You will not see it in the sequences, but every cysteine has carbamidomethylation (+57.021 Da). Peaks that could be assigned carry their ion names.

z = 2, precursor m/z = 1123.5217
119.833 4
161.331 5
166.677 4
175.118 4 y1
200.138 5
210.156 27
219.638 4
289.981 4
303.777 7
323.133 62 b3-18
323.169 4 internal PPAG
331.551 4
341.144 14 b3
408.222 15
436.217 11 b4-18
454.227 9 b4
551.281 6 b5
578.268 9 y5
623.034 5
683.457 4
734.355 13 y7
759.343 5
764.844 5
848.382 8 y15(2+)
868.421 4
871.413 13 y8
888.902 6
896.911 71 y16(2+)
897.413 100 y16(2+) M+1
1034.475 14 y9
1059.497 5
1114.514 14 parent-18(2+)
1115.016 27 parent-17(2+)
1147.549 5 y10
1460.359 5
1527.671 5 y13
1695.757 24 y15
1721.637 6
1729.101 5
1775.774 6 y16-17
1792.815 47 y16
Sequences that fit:
- EPNLPPAGCYIYHGVSGVCR 99%
Modified residues: only the fixed ones | Precursor mass error: -5.3 ppm | Explained intensity: 79% | Bonds covered: 10 of 19 | Residues whose order the peaks leave open: E1-N3, P6-A7, G8-Y10, G14-V15, S16-C19

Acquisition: Taxonomy: Actinia fragacea. Digested with trypsin. Tandem mass spectra were obtained on Q Exactive HF by means of HCD fragmentation.